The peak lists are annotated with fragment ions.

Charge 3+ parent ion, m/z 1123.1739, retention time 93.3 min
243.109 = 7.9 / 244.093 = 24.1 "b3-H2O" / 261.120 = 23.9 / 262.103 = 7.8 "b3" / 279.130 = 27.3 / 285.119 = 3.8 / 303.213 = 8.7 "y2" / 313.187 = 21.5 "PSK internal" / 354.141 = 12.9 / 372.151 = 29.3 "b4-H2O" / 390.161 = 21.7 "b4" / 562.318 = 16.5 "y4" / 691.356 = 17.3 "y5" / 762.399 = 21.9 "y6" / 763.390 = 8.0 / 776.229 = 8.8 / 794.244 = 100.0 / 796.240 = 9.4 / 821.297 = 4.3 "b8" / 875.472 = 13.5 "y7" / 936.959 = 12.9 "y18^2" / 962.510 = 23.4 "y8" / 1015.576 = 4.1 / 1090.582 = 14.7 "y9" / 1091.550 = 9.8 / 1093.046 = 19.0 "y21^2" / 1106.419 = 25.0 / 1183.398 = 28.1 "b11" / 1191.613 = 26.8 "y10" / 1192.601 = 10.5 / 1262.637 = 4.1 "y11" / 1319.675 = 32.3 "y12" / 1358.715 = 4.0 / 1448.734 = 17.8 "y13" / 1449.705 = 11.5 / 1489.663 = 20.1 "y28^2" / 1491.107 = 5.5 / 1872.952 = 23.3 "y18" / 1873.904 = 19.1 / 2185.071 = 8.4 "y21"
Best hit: SSSQPSSC[Carbamidomethyl]C[Carbamidomethyl]SDPSKPGGNVEGATQSLAEQMRK (99%)
Mods: carbamidomethylation on C8 and carbamidomethylation on C9; Elemental formula: C132H219N43O54S3; Intensity explained: 59%; Observed mass: 3366.500 Da; Order taken from the database: P5-C8, C9-D11, P12-K14, P15-V19, Q29-M30, R31-K32

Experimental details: The sample derives from Homo sapiens. The sample: material: cell line; strain: CAOV3. The peptides result from digestion with trypsin. The experiment used HCD for fragmentation.